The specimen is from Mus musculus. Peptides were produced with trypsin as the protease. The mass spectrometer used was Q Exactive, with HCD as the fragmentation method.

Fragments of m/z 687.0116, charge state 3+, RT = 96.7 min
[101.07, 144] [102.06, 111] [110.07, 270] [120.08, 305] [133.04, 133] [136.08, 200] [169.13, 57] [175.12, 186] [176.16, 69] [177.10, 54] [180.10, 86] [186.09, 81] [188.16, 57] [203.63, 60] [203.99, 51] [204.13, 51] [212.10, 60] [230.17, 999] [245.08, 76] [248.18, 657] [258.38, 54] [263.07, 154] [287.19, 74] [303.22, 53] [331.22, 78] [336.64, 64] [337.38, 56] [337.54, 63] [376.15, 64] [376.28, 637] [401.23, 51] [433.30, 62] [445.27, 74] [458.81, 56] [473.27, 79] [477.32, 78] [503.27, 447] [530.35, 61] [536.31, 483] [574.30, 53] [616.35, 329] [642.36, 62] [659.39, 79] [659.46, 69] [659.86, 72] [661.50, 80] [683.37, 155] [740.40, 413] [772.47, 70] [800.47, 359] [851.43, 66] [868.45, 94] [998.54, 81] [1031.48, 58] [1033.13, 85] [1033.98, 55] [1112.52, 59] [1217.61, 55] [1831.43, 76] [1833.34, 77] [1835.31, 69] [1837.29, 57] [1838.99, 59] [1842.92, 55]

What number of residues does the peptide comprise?
14 residues in total.

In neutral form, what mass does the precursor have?
2058.013 Da [(m/z − 1.00728) × 3].

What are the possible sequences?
{"[+229.1629]-TGDIALM[+15.9949]DEQGFC[+57.0215]K[+229.1629]": "99%"}

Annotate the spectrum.
whole tag at 230.17, y1 at 376.28, y2 at 536.31, b3 at 503.27, y4 at 740.40, b6 at 800.47, b4 at 616.35, imm F at 120.08, y3 at 683.37, imm Q at 101.07, imm C(cam) at 133.04, imm E at 102.06, y5 at 868.45, b8-CH4SO at 998.54, b1 at 331.22, a6 at 772.47, y5-NH3 at 851.43, int. LM[+15.9949]D at 376.15, y7 at 1112.52, a1 at 303.22

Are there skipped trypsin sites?
No, none.